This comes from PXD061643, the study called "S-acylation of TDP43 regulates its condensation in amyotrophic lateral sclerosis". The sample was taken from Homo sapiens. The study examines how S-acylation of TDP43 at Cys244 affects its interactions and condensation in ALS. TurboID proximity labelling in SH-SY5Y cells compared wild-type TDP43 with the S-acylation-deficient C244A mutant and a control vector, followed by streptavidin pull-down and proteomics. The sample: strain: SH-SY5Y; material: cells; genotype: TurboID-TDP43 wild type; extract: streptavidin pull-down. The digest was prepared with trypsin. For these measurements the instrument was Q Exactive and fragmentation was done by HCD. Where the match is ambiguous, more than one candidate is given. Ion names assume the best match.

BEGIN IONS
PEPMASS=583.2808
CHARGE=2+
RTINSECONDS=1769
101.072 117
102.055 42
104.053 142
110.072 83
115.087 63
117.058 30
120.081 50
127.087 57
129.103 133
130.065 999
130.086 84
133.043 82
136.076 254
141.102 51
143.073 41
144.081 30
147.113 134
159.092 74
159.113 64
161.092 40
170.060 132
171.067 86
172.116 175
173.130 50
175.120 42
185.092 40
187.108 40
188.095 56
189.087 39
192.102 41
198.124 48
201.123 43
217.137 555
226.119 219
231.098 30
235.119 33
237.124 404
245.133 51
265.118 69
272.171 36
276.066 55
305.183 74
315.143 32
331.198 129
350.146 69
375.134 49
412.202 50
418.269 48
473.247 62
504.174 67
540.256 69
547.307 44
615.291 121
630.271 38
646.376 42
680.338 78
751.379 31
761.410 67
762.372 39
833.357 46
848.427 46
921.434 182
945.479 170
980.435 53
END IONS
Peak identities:
mz,ion
147.11,y_1 +K
305.18,y_3 +SA
418.27,y_4 +I
547.31,y_5 +E
646.38,y_6 +V
761.41,y_7 +D
921.43,y_8 +C[+57.0215]
245.13,b_2 +MI
129.10,y_1-H2O
130.09,y_1-NH3
201.12,y_2-NH3
217.14,a_2
375.13,int C[+57.0215]DV
504.17,int C[+57.0215]DVE
102.06,imm E
104.05,imm M
133.04,imm C(cam)
Candidate peptides:
* MIC[+57.0215]DVEISAK | secure
Modifications: carbamidomethylation on C3
Formula: C48H84N12O17S2
Theoretical neutral mass: 1164.5519 Da
Error: -4.1 ppm
Intensity explained: 29%
Bond coverage: 7 of 9
Protein match: DNA polymerase alpha catalytic subunit (POLA1, P09884)
Position in protein: 689-698
Species: Homo sapiens